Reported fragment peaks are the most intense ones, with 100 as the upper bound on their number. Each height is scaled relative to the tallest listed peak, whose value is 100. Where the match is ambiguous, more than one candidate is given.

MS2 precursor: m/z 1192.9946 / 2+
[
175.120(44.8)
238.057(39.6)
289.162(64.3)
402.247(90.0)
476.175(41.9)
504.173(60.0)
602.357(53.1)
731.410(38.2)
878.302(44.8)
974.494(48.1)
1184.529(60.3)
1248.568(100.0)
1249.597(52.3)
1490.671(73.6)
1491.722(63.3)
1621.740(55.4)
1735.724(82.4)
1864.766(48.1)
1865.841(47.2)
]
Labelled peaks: y1 175.12 | y2 289.16 | y3 402.25 | y5 602.36 | y6 731.41 | y8 974.49 | y10 1248.57 | y12 1490.67 | y14 1735.72 | y15 1864.77 | b4-NH3 504.17 | b7-NH3 878.30
Interpretation: QNDYENMNQC(+57.02)NNEETVLNR
Confidence in the match: 0.99
Modified residues: carbamidomethylation on C10
Precursor mass error: -0.5 ppm
Backbone bonds with an ion: 10 of 18
Order taken from the database: Q1-Y4, N6-M7, N8-Q9, C10-N11, N12-E13, T15-V16

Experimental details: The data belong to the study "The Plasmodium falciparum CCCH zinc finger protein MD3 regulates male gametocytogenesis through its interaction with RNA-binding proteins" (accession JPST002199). The proteins had been digested by trypsin. Fragmentation: HCD.